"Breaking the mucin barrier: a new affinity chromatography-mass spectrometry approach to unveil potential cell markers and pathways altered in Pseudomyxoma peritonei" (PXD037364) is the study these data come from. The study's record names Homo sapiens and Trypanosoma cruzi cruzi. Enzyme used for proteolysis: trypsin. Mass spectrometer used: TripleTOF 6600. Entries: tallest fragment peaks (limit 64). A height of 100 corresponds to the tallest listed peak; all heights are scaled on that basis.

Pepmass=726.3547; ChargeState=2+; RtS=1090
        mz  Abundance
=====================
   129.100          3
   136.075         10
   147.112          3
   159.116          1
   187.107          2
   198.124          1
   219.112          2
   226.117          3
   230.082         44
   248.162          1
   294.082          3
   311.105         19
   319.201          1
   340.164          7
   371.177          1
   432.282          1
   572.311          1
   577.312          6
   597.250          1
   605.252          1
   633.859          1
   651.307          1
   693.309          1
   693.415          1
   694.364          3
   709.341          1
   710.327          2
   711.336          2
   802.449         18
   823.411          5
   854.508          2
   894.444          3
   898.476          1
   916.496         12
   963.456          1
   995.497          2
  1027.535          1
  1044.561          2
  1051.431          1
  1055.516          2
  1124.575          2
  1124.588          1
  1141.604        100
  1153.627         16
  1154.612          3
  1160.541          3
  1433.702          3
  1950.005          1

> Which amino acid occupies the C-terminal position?
Lysine, i.e. K.

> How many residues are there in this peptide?
Residues: 12.

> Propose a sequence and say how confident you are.
YM[+15.9949]PQNPC[+57.0215]IIATK (99%)

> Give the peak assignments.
{"136.075": "Imm-Y", "147.112": "y1", "198.124": "internal PQ-CO", "226.117": "internal PQ", "248.162": "y2", "311.105": "b2", "319.201": "y3", "340.164": "internal PQN", "371.177": "internal PC[+57.0215]I", "432.282": "y4", "710.327": "internal PQNPC[+57.0215]I", "802.449": "y7", "898.476": "y8-H2O", "916.496": "y8", "1027.535": "y9-NH3", "1044.561": "y9", "1124.575": "y10-NH3", "1141.604": "y10"}

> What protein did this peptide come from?
Histone-binding protein RBBP4 (RBBP4, Q09028, Homo sapiens), residues 132 to 143.

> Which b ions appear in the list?
b2.